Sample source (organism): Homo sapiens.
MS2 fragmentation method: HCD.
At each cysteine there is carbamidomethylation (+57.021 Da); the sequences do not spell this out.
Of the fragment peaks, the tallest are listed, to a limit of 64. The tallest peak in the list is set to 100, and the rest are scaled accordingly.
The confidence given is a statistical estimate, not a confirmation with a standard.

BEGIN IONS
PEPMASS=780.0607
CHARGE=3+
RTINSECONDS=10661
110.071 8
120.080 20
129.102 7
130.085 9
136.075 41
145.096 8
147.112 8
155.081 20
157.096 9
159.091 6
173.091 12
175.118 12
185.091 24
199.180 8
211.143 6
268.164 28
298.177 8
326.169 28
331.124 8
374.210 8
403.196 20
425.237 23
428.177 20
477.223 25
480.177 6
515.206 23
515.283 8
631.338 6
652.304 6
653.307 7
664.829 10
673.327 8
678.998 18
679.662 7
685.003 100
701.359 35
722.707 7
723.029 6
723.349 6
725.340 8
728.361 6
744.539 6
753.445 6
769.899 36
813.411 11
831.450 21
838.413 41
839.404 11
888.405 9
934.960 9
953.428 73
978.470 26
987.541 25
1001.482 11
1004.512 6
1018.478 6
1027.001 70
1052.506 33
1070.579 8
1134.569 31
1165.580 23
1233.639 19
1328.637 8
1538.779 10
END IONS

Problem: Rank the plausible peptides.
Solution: ATIPSNESPLYLVN(+0.98)HGESGPVR, 99%

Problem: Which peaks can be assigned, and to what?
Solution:
- y1 +R, 175.118
- y5, 515.283
- y7 +GE, 701.359
- y8 +H, 838.413
- y9 +N(+0.98), 953.428
- y9(2+), 477.223
- y10 +V, 1052.506
- y11 +L, 1165.580
- y12 +Y, 1328.637
- y12(2+), 664.829
- y14 +PL, 1538.779
- y14(2+), 769.899
- y15(2+) +S, 813.411
- y17(2+) +NE, 934.960
- y18(2+) +S, 978.470
- y19(2+) +P, 1027.001
- y19(3+), 685.003
- b2 +AT, 173.091
- y19-NH3(2+), 1018.478
- b2-H2O, 155.081
- b3-H2O, 268.164
- b16-NH3(2+), 839.404
- a2, 145.096
- internal PS-CO, 157.096
- internal PS, 185.091
- internal IP, 211.143
- internal IPS, 298.177
- internal SNE, 331.124
- internal PSNE, 428.177
- internal PSNES, 515.206
- immonium H, 110.071
- immonium Y, 136.075